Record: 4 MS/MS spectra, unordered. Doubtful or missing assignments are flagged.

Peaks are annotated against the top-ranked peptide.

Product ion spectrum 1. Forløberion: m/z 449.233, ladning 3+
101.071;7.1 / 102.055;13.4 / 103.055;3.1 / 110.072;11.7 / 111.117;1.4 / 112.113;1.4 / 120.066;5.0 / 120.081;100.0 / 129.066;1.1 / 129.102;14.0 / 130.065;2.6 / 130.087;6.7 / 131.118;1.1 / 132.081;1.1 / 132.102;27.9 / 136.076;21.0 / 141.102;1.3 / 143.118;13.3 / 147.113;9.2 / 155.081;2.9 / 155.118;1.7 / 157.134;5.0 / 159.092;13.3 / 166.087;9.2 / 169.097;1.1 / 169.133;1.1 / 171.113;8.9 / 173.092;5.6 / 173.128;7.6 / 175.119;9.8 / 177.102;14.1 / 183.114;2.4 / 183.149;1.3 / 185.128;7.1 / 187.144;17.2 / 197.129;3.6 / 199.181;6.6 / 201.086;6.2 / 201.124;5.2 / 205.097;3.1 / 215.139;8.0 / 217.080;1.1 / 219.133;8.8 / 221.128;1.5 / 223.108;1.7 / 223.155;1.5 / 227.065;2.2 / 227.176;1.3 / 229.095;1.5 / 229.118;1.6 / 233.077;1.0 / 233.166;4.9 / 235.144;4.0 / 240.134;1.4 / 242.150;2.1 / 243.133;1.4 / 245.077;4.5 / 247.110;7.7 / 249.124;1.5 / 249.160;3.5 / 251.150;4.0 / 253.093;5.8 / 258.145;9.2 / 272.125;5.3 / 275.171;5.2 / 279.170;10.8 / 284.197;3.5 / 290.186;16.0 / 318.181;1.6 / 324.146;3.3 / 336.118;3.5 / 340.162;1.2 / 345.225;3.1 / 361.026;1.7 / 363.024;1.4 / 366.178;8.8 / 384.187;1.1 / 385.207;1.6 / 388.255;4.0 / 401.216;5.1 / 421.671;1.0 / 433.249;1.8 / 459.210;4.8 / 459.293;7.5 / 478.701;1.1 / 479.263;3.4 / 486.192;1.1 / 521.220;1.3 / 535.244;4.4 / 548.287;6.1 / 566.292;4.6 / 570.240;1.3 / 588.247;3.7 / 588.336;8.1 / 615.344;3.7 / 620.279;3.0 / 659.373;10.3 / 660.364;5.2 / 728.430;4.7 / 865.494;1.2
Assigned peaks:
* 147.113 = y1
* 275.171 = y2
* 388.255 = y3
* 459.293 = y4
* 588.336 = y5
* 659.373 = y6
* 215.139 = b2
* 459.210 = b4
* 588.247 = b5
* 129.102 = y1-H2O
* 130.087 = y1-NH3
* 258.145 = y2-NH3
* 197.129 = b2-H2O
* 570.240 = b5-H2O
* 187.144 = a2
* 101.071 = imm. Q
* 102.055 = imm. E
Suggested sequence: TLEDEVAEALQK
Estimated confidence: very strong
Next best: none close
Matched intensity: 22%
Measured neutral mass: 1344.677 Da
Peptide ends: one end was not made by the enzyme

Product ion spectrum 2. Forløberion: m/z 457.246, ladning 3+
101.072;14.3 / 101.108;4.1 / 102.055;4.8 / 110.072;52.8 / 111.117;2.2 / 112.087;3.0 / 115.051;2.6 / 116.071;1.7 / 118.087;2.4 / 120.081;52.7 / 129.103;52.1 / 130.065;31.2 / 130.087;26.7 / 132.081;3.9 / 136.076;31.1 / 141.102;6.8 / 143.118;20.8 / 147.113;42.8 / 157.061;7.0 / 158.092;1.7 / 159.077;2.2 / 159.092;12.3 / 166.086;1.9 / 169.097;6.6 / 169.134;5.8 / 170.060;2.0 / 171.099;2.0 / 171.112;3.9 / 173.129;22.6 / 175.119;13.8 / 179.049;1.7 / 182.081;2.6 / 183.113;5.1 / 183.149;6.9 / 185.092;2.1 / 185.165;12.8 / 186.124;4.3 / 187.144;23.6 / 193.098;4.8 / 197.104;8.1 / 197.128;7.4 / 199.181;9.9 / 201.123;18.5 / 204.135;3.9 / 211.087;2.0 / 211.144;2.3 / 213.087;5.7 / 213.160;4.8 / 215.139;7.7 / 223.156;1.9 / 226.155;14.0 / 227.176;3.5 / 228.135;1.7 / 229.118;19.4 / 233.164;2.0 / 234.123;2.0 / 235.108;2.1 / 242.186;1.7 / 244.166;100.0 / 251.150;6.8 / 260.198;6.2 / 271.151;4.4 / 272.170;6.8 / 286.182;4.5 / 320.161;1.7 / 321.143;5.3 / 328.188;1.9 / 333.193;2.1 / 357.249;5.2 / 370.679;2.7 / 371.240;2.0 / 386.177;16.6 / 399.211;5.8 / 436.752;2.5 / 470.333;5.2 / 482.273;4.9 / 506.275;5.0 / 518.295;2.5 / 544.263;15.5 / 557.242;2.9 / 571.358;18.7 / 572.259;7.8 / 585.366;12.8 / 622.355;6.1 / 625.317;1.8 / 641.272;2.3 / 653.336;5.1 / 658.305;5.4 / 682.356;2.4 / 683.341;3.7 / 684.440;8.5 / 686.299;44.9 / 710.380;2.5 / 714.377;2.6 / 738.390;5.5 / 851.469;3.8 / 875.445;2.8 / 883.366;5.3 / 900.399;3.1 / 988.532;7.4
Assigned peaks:
* 147.113 = y1
* 244.166 = y2
* 357.249 = y3
* 470.333 = y4
* 585.366 = y5
* 684.440 = y6
* 115.051 = b1
* 271.151 = b2
* 386.177 = b3
* 572.259 = b4
* 686.299 = b5
* 900.399 = b7
* 129.103 = y1-H2O
* 130.087 = y1-NH3
* 226.155 = y2-H2O
* 883.366 = b7-NH3
* 544.263 = a4
* 658.305 = a5
* 328.188 = VDL internal
* 101.108 = imm. K
* 112.087 = imm. R-NH3
* 159.092 = imm. W
Suggested sequence: [+57.0215]-GRDWNVDLIPK
Estimated confidence: moderate
Next best: GRD[+57.0215]WNVDLIPK (very weak)
Same sequence; the site is what is uncertain.
Measured neutral mass: 1368.716 Da

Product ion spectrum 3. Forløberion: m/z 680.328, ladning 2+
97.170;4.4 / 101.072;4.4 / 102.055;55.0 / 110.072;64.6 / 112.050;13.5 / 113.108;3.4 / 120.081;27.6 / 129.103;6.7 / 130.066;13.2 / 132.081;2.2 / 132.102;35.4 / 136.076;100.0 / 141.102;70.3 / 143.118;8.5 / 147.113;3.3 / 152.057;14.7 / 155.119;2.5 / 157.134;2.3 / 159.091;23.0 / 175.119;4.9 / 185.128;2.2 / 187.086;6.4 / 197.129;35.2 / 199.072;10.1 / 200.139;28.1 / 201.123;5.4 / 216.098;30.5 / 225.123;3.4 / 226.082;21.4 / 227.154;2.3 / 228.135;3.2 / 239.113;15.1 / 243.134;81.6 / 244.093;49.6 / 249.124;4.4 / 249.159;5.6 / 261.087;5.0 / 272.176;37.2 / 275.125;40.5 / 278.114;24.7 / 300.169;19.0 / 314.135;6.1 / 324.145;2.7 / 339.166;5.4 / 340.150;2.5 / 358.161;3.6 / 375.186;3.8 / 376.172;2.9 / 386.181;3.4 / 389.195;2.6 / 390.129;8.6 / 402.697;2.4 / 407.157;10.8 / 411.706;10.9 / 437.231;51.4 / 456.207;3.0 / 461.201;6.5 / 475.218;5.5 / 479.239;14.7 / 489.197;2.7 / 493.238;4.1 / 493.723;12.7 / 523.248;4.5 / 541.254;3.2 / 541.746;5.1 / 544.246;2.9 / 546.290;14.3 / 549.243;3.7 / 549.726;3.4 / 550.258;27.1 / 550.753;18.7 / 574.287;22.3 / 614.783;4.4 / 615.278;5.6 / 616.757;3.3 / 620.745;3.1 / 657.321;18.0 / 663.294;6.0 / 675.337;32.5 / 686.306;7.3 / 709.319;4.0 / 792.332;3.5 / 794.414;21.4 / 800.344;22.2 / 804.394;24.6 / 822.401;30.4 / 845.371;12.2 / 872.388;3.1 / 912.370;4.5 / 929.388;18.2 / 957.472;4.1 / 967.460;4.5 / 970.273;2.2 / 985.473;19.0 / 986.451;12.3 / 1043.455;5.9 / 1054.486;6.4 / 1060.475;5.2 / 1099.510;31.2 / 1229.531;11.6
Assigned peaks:
* 132.102 = y1
* 375.186 = y3
* 1060.475 = y8
* 300.169 = b2
* 437.231 = b3
* 574.287 = b4
* 675.337 = b5
* 822.401 = b6
* 411.706 = b6²⁺
* 985.473 = b7
* 493.238 = b7²⁺
* 1099.510 = b8
* 550.258 = b8²⁺
* 614.783 = b9²⁺
* 243.134 = y2-H2O
* 358.161 = y3-NH3
* 1043.455 = y8-NH3
* 1229.531 = y9-NH3
* 615.278 = y9-NH3²⁺
* 657.321 = b5-H2O
* 804.394 = b6-H2O
* 402.697 = b6-H2O²⁺
* 967.460 = b7-H2O
* 541.254 = b8-H2O²⁺
* 541.746 = b8-NH3²⁺
* 272.176 = a2
* 546.290 = a4
* 794.414 = a6
* 957.472 = a7
* 216.098 = NE-CO internal
* 226.082 = NE-H2O internal
* 239.113 = HT internal
* 244.093 = NE internal
* 249.124 = TF internal
* 275.125 = HH internal
* 278.114 = YN internal
* 324.145 = WH internal
* 376.172 = HHT internal
* 386.181 = HTF internal
* 407.157 = YNE internal
* 461.201 = WHH internal
* 549.243 = HTFY internal
* 102.055 = imm. E
* 110.072 = imm. H
* 120.081 = imm. F
* 136.076 = imm. Y
* 159.091 = imm. W
Suggested sequence: IWHHTFYNEL
Estimated confidence: very strong
Next best: none close
Matched intensity: 69%
Measured neutral mass: 1358.641 Da
Peptide ends: one end was not made by the enzyme

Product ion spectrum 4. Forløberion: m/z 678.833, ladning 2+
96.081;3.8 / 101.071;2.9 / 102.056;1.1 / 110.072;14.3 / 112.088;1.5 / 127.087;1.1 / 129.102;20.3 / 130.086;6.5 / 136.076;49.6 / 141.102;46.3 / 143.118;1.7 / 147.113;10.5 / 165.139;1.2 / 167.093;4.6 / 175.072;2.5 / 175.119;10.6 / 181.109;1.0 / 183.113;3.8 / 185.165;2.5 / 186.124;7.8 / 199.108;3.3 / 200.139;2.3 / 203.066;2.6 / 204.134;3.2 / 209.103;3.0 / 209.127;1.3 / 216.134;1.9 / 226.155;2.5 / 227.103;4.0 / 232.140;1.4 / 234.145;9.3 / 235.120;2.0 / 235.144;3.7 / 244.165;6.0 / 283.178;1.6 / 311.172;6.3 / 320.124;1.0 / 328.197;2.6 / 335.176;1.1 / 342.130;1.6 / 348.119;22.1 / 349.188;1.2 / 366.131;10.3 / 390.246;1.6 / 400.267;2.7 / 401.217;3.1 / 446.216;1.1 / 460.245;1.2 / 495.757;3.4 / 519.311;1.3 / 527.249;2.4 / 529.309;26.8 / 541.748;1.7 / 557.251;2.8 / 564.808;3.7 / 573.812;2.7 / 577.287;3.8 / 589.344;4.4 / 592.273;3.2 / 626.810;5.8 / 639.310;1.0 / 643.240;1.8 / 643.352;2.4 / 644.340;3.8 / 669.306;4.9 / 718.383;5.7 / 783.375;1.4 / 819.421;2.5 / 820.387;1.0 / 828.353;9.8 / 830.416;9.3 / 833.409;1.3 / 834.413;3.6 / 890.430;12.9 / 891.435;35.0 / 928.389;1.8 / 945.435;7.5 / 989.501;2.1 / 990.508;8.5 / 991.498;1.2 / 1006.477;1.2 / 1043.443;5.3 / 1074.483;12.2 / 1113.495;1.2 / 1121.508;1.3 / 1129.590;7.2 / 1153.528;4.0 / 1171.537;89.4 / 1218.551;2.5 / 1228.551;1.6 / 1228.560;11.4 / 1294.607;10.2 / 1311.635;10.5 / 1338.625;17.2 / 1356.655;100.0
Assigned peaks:
* 147.113 = y1
* 244.165 = y2
* 400.267 = y3
* 529.309 = y4
* 644.340 = y5
* 830.416 = y6
* 945.435 = y7
* 1074.483 = y8
* 1171.537 = y9
* 283.178 = b2
* 527.249 = b4
* 828.353 = b6
* 1113.495 = b8
* 557.251 = b8²⁺
* 129.102 = y1-H2O
* 130.086 = y1-NH3
* 226.155 = y2-H2O
* 1153.528 = y9-H2O
* 1356.655 = precursor
* 342.130 = PED internal
* 643.240 = PEDWD internal
* 102.056 = imm. E
* 112.088 = imm. R-NH3
Suggested sequence: K[+57.0215]PEDWDERPK
Estimated confidence: moderate
Next best: [+57.0215]-KPEDWDERPK (very weak)
Same sequence; the site is what is uncertain.
Measured neutral mass: 1355.651 Da

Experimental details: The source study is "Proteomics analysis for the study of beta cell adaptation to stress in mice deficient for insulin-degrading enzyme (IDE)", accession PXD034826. The sample under study is from Mus musculus. Digestion: trypsin. For these measurements the instrument was timsTOF. Fragment m/z values are singly charged equivalents where a charge could be assigned, and as recorded otherwise.